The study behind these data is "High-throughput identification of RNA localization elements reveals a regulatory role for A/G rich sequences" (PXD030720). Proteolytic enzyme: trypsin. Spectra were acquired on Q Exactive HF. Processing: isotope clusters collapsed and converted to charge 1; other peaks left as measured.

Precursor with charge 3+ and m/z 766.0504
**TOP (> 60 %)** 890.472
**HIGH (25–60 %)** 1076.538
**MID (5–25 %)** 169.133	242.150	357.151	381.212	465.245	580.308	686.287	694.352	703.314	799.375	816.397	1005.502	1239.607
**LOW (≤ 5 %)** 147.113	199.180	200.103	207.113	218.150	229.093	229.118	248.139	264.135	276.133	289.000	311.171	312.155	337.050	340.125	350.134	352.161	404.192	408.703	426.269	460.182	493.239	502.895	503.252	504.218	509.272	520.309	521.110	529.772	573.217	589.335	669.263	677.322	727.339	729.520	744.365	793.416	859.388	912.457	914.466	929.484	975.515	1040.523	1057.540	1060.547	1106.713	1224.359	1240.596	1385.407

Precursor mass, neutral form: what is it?
The value is 2295.129 Da, the product of (m/z − 1.00728) and 3.

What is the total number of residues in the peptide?
20 amino acid residues.

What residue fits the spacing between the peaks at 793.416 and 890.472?
The residue matching the gap of 97.056 is proline (P), residue mass 97.053.

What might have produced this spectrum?
NNQFQALLQYADPVNAQYAK
Reliability: confident

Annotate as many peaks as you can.
- 147.113: y1 +K
- 218.150: y2 +A
- 381.212: y3 +Y
- 509.272: y4 +Q
- 580.308: y5 +A
- 694.352: y6 +N
- 793.416: y7 +V
- 890.472: y8 +P
- 1005.502: y9 +D
- 503.252: y9^2
- 1076.538: y10 +A
- 1239.607: y11 +Y
- 229.093: b2 +NN
- 357.151: b3 +Q
- 504.218: b4 +F
- 703.314: b6 +QA
- 816.397: b7 +L
- 929.484: b8 +L
- 1057.540: b9 +Q
- 677.322: y6-17
- 529.772: y10-18^2
- 340.125: b3-17
- 686.287: b6-17
- 799.375: b7-17
- 912.457: b8-17
- 1040.523: b9-17
- 200.103: internal-QA
- 242.150: internal-LQ
- 248.139: internal-QF-28
- 276.133: internal-QF
- 311.171: internal-PVN
- 312.155: internal-DPV
- 350.134: internal-YAD
- 404.192: internal-QFQ
- 426.269: internal-QALL